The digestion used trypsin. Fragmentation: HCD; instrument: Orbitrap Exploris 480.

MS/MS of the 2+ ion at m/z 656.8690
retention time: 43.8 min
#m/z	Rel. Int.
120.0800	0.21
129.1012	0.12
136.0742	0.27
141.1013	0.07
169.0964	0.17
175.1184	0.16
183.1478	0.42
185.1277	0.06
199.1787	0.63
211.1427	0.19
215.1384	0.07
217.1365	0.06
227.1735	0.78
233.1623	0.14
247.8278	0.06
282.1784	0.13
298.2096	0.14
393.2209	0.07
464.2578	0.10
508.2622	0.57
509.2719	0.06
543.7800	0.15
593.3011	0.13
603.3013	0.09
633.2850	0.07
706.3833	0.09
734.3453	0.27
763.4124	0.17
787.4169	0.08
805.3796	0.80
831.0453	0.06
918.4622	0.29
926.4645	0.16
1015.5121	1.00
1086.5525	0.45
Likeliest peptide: LLAPIAMEEGLR - 99%
Mods: none
Monoisotopic mass: 1311.7221 Da
Precursor mass error: +1.1 ppm
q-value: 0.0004
Observed mass: 1311.723 Da
Order taken from the database: E8-L11
Ions assigned: 141.1013 int. AP-CO; 169.0964 int. AP; 175.1184 y1; 183.1478 int. PI-CO; 185.1277 int. LA; 199.1787 a2; 211.1427 int. PI; 227.1735 b2; 282.1784 int. LAP; 298.2096 b3; 508.2622 y9^2; 543.7800 y10^2; 603.3013 y5; 734.3453 y6; 805.3796 y7; 918.4622 y8; 1015.5121 y9; 1086.5525 y10